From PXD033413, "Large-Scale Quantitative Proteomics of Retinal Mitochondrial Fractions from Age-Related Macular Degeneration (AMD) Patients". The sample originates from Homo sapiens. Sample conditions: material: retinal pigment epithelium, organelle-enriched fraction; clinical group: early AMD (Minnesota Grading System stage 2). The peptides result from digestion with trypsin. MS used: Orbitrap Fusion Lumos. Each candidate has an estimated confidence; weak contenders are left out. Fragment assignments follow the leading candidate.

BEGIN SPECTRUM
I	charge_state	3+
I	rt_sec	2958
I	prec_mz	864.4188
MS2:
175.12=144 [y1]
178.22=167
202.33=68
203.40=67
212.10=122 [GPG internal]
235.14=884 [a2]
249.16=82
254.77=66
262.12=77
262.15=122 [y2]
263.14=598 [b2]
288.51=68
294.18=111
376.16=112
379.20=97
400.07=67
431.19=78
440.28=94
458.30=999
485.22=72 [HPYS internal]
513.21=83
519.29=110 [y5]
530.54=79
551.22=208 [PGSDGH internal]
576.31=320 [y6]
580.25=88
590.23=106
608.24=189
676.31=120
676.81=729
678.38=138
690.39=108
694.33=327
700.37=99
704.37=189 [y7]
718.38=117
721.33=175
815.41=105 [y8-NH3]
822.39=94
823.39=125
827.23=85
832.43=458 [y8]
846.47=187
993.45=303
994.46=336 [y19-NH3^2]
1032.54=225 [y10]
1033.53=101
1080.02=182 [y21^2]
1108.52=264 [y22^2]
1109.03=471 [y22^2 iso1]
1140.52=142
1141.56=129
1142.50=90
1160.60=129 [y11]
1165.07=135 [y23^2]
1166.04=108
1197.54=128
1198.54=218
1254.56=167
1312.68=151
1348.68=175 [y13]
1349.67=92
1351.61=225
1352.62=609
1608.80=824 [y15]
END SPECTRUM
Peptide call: VYLGPGSDGHPYSTQSIQQGSAVSR (very strong)
Cleavages seen: 13 of 24 | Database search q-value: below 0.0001 | Source protein: Plexin-B1 (PLXNB1, O43157) | Residues: 431-455 | Taxon: Homo sapiens | Observed mass: 2590.235 Da | Order taken from the database: V1-Y2, P5-H10, P11-Y12, S13-T14, S16-I17, S21-V23
Looks chimeric with: FGGNPGGFGNQGGFGNSR, 2+, precursor 863.89. Ions: 262.12: b3, 376.16: b4, 694.33: y7, 822.39: y8, 993.45: y10, 1140.52: y11, 1197.54: y12, 1254.56: y13, 1351.61: y14